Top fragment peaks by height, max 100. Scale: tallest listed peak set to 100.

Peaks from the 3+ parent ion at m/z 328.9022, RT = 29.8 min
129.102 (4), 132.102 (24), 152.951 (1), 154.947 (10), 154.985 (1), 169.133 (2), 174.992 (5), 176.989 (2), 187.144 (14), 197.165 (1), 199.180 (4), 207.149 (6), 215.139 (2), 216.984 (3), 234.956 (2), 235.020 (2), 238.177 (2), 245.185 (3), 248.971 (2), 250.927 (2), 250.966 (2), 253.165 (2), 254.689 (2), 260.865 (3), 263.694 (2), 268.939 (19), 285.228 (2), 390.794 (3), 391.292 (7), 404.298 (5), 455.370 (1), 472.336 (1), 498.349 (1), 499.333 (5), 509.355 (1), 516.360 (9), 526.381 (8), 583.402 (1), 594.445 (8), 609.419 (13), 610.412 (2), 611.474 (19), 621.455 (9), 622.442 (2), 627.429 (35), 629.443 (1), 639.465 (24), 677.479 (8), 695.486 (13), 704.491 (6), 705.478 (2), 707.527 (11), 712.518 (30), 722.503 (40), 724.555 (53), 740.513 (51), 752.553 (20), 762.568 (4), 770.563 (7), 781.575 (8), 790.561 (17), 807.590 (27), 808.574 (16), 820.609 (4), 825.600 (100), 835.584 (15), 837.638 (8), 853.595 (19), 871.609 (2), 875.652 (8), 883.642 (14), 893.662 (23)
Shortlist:
* TLRKKLIL, 99%
Modified residues: none | Molecular formula: C46H89N13O10 | Precursor mass error: -0.8 ppm | Bonds covered: 6 of 7 | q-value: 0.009 | From protein: CASP8 and FADD-like apoptosis regulator (CFLAR, O15519) | Species: Homo sapiens | Precursor neutral mass: 983.685 Da | Order taken from the database: R3-K4
Peak labels: y1 at 132.102 | y2 at 245.185 | y6 at 770.563 | y7 at 883.642 | b2 at 215.139 | b4 at 499.333 | b5 at 627.429 | b6 at 740.513 | b7 at 853.595 | b5-H2O at 609.419 | b6-H2O at 722.503 | b7-H2O at 835.584 | a2 at 187.144 | a6 at 712.518 | a7 at 825.600 | int. LRKK at 526.381

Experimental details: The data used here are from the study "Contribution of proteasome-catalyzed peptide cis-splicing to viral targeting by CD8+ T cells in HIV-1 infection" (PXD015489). Sample source (organism): Homo sapiens. Experimental condition: strain: C8166; material: T cell line cells; treatment: uninfected; extract: HLA class I-bound peptides (W6/32 immunoprecipitation). No protease step here; the peptides were measured undigested. Acquired on Orbitrap Fusion Lumos.